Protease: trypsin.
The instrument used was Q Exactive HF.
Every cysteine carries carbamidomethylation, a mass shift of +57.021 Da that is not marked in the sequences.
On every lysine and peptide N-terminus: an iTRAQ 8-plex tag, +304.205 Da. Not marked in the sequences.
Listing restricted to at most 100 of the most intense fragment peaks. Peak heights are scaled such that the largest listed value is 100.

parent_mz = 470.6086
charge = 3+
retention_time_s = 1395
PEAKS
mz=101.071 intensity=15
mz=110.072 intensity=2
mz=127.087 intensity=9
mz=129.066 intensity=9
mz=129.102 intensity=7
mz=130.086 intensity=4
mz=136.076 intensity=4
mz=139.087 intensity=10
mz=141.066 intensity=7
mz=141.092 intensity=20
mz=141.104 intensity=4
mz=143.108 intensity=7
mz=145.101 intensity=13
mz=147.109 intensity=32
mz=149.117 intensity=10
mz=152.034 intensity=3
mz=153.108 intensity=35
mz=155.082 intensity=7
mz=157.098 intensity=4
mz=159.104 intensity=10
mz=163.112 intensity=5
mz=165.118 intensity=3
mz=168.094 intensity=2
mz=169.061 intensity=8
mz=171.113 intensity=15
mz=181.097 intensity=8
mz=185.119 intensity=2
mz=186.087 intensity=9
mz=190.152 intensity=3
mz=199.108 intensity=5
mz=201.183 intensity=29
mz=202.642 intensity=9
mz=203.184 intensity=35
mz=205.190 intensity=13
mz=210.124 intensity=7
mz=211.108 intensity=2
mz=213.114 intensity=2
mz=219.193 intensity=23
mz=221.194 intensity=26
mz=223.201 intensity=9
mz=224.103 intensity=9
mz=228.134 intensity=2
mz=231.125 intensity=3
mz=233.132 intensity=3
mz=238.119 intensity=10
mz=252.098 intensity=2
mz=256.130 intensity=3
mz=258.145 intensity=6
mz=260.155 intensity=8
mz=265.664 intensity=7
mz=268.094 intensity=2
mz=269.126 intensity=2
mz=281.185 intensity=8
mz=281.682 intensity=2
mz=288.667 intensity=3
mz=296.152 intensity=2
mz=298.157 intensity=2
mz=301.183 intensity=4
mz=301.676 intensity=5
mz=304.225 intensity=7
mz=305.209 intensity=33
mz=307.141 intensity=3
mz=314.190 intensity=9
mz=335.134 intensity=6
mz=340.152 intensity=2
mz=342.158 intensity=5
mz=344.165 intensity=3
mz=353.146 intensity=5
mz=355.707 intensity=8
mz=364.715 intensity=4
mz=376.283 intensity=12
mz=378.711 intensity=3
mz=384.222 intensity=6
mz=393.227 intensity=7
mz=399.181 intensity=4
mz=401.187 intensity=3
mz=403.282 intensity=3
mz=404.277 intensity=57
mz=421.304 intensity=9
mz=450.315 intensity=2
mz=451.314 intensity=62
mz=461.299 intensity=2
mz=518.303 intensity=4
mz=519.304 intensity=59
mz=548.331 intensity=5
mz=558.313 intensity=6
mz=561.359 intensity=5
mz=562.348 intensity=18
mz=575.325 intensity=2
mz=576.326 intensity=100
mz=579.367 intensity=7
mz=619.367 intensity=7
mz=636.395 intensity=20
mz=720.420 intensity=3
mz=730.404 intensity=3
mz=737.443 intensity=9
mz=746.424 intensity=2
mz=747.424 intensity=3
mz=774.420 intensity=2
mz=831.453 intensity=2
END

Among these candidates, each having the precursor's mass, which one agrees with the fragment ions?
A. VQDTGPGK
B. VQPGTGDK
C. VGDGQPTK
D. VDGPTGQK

VDGPTGQK, labeled D. Matching the b and y ions to the spectrum gives 2 for A, 2 for B, 4 for C and 9 for D.

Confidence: 0.99
Ion assignments:
  101.071 Imm-Q
  238.119 GPT-H2O internal
  256.130 GPT internal
  281.682 y2-NH3^2
  305.209 cleaved tag
  376.283 a1
  404.277 b1
  451.314 y1
  519.304 b2
  548.331 a3
  558.313 b3-H2O
  561.359 y2-H2O
  562.348 y2-NH3
  576.326 b3
  579.367 y2
  619.367 y3-NH3
  636.395 y3
  720.420 y4-NH3
  737.443 y4
  746.424 a5
  774.420 b5
  831.453 b6